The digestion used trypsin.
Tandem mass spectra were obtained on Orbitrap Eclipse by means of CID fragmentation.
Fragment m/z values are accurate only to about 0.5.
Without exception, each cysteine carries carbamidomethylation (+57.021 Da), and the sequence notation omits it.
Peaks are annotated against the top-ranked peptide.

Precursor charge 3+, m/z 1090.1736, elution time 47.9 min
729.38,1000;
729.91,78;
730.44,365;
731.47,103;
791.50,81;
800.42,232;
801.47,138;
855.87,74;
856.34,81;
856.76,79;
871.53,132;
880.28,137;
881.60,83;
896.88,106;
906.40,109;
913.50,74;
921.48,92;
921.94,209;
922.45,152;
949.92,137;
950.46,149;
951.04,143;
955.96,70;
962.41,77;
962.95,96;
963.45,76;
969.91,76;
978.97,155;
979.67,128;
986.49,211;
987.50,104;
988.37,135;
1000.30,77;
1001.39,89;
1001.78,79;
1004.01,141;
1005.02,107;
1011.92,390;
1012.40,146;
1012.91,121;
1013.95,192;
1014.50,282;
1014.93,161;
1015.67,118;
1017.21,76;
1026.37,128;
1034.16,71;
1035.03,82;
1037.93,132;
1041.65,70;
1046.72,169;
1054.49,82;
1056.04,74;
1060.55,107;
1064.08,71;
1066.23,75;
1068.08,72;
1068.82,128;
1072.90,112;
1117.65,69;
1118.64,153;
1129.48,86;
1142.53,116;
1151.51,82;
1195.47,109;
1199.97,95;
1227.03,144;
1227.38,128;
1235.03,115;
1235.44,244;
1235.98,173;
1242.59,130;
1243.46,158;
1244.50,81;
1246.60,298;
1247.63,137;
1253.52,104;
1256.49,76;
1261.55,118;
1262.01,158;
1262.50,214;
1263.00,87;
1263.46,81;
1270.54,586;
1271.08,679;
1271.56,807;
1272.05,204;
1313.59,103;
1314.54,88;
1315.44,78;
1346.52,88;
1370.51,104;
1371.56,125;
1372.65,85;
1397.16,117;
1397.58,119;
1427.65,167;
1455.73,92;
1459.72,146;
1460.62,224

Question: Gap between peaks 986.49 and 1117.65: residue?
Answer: The residue mass of methionine (M) is 131.04, which matches the gap of 131.16.

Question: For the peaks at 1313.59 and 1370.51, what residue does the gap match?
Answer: The gap equals 56.92 and corresponds to glycine (G), which has a residue mass of 57.02.

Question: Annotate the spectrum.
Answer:
729.38  y7
800.42  y8 +A
871.53  y9 +A
986.49  y10 +D
1117.65  y11 +M
1246.60  y12 +E
1459.72  y14 +NV
921.48  y18++
949.92  y19++ +G
1013.95  y21++ +AG
1151.51  y23++ +FQ
880.28  b7
1242.59  b10 +SFQ
1313.59  b11 +A
1370.51  b12 +G
1427.65  b13 +G
791.50  b15++ +PG
855.87  b16++ +E
962.41  b18++ +VN
1011.92  b19++ +V
1235.03  b23++
1270.54  b24++ +A
1397.16  b27++ +PGV
801.47  y8 iso1
987.50  y10 iso1
1247.63  y12 iso1
1314.54  b11 iso1

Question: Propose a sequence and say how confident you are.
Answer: NHEEELQSFQAGGPGEVNVEMDAAPGVDLTK, 99%